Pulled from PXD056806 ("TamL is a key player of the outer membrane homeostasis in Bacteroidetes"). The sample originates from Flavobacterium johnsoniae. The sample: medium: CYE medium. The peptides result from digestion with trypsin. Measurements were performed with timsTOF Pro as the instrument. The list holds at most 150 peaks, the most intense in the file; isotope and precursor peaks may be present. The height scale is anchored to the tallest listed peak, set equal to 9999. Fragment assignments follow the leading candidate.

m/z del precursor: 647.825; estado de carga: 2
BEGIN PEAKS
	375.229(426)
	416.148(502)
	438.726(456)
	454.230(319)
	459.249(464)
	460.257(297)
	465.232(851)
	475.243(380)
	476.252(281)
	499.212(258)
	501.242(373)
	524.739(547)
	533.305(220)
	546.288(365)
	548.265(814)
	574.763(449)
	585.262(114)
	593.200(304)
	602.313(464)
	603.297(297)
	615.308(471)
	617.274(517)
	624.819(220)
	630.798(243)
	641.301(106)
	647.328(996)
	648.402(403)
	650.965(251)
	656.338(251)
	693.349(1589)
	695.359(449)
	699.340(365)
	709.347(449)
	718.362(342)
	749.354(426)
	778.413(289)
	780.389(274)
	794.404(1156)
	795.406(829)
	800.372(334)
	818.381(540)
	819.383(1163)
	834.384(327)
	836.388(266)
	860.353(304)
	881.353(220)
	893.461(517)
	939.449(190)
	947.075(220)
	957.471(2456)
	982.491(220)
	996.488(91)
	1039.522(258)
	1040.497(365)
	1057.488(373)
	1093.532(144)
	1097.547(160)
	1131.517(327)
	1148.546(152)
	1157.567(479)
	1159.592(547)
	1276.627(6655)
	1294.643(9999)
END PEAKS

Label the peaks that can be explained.
- 459.249: y(4)
- 546.288: y(5) +S
- 693.349: y(6) +F
- 794.404: y(7) +T
- 957.471: y(8) +Y
- 1157.567: y(10) +TV
- 501.242: b(4)
- 749.354: b(6) +TF
- 836.388: b(7) +S
- 1148.546: b(10) +PQS
- 574.763: b(10)^2+
- 939.449: y(8)-H2O
- 1039.522: y(9)-NH3
- 818.381: b(7)-H2O
- 1131.517: b(10)-NH3
- 465.232: internal TVYT
- 499.212: internal YTFS
- 795.406: y(7) 13C

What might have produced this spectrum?
HTVYTFSPQSK (confidence 99%)

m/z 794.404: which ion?
The ion observed at m/z 794.404 is y(7). It represents the last 7 residues (TFSPQSK), charge 1+.